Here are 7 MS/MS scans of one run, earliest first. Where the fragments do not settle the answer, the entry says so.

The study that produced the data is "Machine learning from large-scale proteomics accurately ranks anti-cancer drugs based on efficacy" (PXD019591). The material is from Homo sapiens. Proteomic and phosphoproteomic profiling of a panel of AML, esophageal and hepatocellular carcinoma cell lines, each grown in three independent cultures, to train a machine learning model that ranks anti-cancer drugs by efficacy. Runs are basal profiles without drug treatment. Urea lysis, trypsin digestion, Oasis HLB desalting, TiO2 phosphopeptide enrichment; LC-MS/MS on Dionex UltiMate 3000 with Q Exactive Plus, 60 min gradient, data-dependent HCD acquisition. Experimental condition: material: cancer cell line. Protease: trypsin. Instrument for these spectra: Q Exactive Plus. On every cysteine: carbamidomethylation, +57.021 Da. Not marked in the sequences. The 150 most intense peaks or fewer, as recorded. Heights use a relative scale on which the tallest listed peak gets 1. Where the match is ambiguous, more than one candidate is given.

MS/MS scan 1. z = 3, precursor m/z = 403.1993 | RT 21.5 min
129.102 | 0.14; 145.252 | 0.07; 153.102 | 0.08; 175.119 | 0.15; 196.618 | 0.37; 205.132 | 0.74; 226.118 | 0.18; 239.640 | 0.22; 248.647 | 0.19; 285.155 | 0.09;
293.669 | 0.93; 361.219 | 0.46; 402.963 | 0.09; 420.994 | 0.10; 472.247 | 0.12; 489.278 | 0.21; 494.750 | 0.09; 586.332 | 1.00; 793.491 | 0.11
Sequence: KAAS[+79.9663]PSPQSVR
Posterior probability: 0.65
Also possible: KAASPS[+79.9663]PQSVR (prob. 0.20)
The fragments leave the site open.
Observed mass: 1206.576 Da
Annotated peaks for the first candidate:
y(5): 586.332
y(5)^2: 293.669
y(3): 361.219
y(4): 489.278
internal PQ: 226.118
y(1): 175.119
y(4)-NH3: 472.247
y(5)-NH3^2: 285.155

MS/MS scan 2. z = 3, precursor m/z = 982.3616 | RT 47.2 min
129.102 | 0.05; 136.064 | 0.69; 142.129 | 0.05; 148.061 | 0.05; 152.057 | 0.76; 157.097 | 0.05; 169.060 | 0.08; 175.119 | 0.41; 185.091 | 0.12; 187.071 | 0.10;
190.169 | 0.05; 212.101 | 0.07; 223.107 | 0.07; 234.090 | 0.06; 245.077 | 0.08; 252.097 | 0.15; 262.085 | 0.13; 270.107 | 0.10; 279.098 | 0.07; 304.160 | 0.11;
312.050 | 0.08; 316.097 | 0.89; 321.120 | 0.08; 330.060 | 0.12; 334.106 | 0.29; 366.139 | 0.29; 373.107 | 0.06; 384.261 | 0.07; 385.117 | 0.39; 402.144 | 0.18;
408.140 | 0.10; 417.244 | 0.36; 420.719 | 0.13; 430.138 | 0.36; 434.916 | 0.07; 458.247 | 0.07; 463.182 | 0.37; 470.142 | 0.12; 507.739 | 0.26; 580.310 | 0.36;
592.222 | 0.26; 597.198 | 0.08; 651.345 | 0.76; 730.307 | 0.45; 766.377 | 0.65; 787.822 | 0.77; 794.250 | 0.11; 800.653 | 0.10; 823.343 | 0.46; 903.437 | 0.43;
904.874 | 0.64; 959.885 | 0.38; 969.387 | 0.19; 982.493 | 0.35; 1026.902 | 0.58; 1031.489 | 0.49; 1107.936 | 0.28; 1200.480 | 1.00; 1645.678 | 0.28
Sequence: EGM[+15.9949]NPSYDEYADS[+79.9663]DEDQHDAYLER
Posterior probability: 0.99
Elemental formula: C118H166N31O54PS
Precursor mass error: -0.8 ppm
Explained intensity: 70%
Bonds covered: 10 of 23
Observed mass: 2944.063 Da
Order not fixed by the main ion series: E1-G2, N4-D16
Annotated peaks:
y(20)-H3PO4^2: 1200.480
b(3)-H2O: 316.097
y(13)-H3PO4^2: 787.822
y(5): 651.345
y(6): 766.377
y(15)-H3PO4^2: 904.874
y(17)-H3PO4^2: 1026.902
y(8): 1031.489
y(14)-H3PO4^2: 823.343
y(12)-H3PO4^2: 730.307
y(7): 903.437
y(1): 175.119
internal PSYD: 463.182
y(3): 417.244
b(4)-H2O: 430.138
y(4): 580.310
b(3): 334.106
y(14)-H3PO4: 1645.678
internal PSYDE: 592.222
y(8)-NH3^2: 507.739
y(16)-H3PO4^2: 969.387
internal M[+15.9949]N: 262.085
internal PS: 185.091
y(2): 304.160
b(2): 187.071
internal YDE: 408.140
b(3)-CH4SO: 270.107
internal DE: 245.077
b(2)-H2O: 169.060
internal NP: 212.101
internal YD: 279.098
internal M[+15.9949]N-CO: 234.090
internal PS-CO: 157.097

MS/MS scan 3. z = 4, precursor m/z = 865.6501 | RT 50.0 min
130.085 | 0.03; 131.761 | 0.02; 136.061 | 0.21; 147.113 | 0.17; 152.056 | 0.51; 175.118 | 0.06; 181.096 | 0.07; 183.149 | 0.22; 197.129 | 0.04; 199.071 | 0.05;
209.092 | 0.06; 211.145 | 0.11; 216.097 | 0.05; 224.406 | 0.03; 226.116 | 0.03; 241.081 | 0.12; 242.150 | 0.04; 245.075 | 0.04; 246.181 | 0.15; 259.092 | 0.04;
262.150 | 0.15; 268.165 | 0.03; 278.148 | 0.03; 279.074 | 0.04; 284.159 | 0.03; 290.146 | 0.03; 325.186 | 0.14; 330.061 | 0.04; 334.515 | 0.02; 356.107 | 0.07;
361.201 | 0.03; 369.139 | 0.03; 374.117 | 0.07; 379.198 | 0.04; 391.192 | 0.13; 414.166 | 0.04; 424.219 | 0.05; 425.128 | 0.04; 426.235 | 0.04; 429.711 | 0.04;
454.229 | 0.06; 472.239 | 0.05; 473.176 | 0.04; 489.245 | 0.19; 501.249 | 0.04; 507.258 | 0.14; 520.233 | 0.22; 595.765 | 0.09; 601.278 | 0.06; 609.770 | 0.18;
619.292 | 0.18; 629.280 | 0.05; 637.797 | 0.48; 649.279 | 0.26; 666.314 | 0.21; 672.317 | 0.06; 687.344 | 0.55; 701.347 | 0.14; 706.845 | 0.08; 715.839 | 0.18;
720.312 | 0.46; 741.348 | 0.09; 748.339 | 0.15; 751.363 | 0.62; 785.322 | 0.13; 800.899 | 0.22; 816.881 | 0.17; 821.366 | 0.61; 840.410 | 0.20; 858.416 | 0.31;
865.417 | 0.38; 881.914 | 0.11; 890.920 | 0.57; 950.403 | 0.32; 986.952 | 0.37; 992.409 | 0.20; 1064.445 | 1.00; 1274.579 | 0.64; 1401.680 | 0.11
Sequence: APVSSTESVIQSNTPT[+79.9663]PPPSQPLNETAEEESR
Posterior probability: 0.75
Also possible: APVSSTESVIQSNTPTPPPS[+79.9663]QPLNETAEEESR (prob. 0.05); anything else (prob. 0.20)
The fragments leave the site open.
Observed mass: 3458.571 Da
Annotated peaks for the first candidate:
y(9): 1064.445
y(11): 1274.579
y(7): 821.366
y(16)^2: 890.920
y(11)^2: 637.797
y(6): 720.312
y(8): 950.403
b(9): 858.416
y(5): 649.279
internal PL-CO: 183.149
y(4): 520.233
b(9)-H2O: 840.410
y(2): 262.150
internal PLN: 325.186
internal PPPSQ: 507.258
y(3): 391.192
internal EE-H2O: 241.081
b(14): 1401.680
y(16)-H2O^2: 881.914
internal PL: 211.145
b(7): 672.317
internal PLNE: 454.229
y(1): 175.118
internal PVSSTE: 601.278
internal PVSST: 472.239
y(11)-NH3^2: 629.280
internal QS: 216.097
b(5)-H2O: 424.219
internal EE: 259.092
internal PT[+79.9663]: 279.074
internal IQ: 242.150
internal PPPS: 379.198
internal SQPL: 426.235
internal PT[+79.9663]PP: 473.176
internal PV: 197.129
internal QP: 226.116
internal PVS: 284.159
b(3): 268.165

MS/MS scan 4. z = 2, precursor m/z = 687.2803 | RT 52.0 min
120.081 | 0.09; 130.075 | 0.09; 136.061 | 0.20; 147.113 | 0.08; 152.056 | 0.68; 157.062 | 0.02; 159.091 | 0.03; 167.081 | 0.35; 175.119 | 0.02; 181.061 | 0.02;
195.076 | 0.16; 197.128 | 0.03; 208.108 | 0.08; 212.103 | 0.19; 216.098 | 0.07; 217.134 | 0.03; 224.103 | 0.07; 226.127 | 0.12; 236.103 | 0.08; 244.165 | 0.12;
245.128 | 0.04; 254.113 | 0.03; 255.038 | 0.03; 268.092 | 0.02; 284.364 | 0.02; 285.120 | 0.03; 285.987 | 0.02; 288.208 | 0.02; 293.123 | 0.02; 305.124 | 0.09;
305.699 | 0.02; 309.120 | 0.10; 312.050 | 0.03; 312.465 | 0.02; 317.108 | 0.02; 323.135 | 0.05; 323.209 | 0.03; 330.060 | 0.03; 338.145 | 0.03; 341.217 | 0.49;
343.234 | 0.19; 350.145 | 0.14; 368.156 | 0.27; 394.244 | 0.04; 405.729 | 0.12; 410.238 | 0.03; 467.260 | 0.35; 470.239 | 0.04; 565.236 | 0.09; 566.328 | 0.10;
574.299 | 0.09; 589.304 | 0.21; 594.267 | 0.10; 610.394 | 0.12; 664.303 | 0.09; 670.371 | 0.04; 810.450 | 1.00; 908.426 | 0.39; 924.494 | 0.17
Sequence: SS[+79.9663]PNPFVGS[+79.9663]PPK
Posterior probability: 0.80
Also possible: S[+79.9663]SPNPFVGS[+79.9663]PPK (prob. 0.20)
The fragments leave the site open.
Observed mass: 1372.546 Da
Annotated peaks for the first candidate:
y(8)-H3PO4: 810.450
y(3): 341.217
y(8): 908.426
y(5)-H3PO4: 467.260
b(4)-H3PO4: 368.156
internal PN: 212.103
y(9)-H3PO4: 924.494
y(8)-H3PO4^2: 405.729
y(2): 244.165
y(6)-H3PO4: 566.328
y(5): 565.236
y(6): 664.303
imm(F): 120.081
y(1): 147.113
internal PF: 245.128
y(4)-H3PO4: 410.238
b(3)-H3PO4: 254.113
y(3)-H2O: 323.209
internal PF-CO: 217.134
b(2): 255.038
b(2)-H3PO4: 157.062

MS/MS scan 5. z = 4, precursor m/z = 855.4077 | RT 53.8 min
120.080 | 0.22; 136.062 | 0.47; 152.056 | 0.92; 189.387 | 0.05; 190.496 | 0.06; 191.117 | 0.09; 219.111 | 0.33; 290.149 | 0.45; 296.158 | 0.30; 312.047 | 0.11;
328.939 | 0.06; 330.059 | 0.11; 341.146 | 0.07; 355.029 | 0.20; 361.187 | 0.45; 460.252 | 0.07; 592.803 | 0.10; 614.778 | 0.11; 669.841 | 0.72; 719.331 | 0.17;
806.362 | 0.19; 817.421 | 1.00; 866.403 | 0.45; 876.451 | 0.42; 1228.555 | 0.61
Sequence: AFAAVPTSHPPEDAPAQPPTPGPAAS[+79.9663]PEQLSFR
Posterior probability: 0.90
Elemental formula: C150H225N40O50P
Precursor mass error: -0.4 ppm
Explained intensity: 59%
Bonds covered: 6 of 32
Observed mass: 3417.602 Da
Order not fixed by the main ion series: A1-F2, P6-Q17, P18-S26, P27-R33
Annotated peaks:
y(16)-H3PO4^2: 817.421
y(13)-H3PO4^2: 669.841
b(4): 361.187
b(3): 290.149
y(16)^2: 866.403
y(7): 876.451
b(2): 219.111
internal PPT: 296.158
imm(F): 120.080
y(11)-H3PO4^2: 592.803
a(2): 191.117
b(5): 460.252

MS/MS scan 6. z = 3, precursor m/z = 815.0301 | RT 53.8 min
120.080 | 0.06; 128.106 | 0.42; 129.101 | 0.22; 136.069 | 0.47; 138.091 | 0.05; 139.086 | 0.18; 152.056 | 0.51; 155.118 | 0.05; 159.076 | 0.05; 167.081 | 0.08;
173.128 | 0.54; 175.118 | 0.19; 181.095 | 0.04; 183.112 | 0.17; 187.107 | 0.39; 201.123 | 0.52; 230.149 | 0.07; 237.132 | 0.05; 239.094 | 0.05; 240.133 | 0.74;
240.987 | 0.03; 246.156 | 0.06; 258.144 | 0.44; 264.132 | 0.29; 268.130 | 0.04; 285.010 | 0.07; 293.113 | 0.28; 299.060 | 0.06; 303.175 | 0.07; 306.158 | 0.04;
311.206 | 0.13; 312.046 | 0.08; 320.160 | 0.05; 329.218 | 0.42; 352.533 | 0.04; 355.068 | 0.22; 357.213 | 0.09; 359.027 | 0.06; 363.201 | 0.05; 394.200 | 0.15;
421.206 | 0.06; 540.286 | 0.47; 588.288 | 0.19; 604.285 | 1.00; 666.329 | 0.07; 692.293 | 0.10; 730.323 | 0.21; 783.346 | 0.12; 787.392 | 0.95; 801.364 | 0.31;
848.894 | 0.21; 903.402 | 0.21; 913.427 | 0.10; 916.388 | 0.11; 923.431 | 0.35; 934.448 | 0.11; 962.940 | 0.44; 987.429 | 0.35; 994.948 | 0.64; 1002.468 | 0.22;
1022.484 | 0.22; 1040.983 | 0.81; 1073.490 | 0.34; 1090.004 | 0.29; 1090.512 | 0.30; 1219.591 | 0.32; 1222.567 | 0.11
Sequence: VTGVYELSLCHVADAGS[+79.9663]PGM[+15.9949]QR
Posterior probability: 0.99
Elemental formula: C99H160N29O37PS2
Precursor mass error: -1.0 ppm
Explained intensity: 42%
Bonds covered: 6 of 21
Observed mass: 2442.068 Da
Order not fixed by the main ion series: V1-T2, Y5-S17, P18-M20
Annotated peaks:
y(5): 604.285
b(3)-H2O: 240.133
y(18)-H3PO4^2: 994.948
a(2): 173.128
b(2): 201.123
y(5)-CH4SO: 540.286
b(3): 258.144
a(4): 329.218
y(10)-H3PO4: 987.429
y(8)-H3PO4: 801.364
y(16)-H3PO4^2: 848.894
y(7)-H3PO4: 730.323
y(1): 175.118
b(2)-H2O: 183.112
y(9)-H3PO4: 916.388
y(13)-H3PO4^2: 692.293
b(4): 357.213
y(2): 303.175
a(3): 230.149
internal TGVY: 421.206
internal GVY: 320.160

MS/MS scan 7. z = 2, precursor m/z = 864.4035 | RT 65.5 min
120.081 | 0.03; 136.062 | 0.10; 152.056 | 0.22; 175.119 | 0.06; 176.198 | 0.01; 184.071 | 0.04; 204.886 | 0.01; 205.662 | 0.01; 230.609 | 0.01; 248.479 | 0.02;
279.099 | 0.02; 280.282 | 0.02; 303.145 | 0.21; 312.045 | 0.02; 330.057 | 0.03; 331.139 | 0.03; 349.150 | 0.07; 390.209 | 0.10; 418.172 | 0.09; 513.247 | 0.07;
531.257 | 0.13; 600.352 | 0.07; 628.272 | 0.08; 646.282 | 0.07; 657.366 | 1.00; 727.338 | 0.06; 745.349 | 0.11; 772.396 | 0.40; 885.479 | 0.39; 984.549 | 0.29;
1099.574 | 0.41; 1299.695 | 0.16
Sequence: GS[+79.9663]GFSLDVIDGPISQR
Posterior probability: 0.50
Also possible: GSGFS[+79.9663]LDVIDGPISQR (prob. 0.45)
The fragments leave the site open.
Observed mass: 1726.792 Da
Annotated peaks for the first candidate:
y(6): 657.366
y(10): 1099.574
y(7): 772.396
y(8): 885.479
y(9): 984.549
y(12): 1299.695
b(6)-H3PO4: 531.257
b(8)-H3PO4: 745.349
y(3): 390.209
b(5)-H3PO4: 418.172
b(7)-H3PO4: 646.282
y(5): 600.352
y(1): 175.119
b(3)-H3PO4: 184.071
imm(F): 120.081
b(4)-H3PO4: 331.139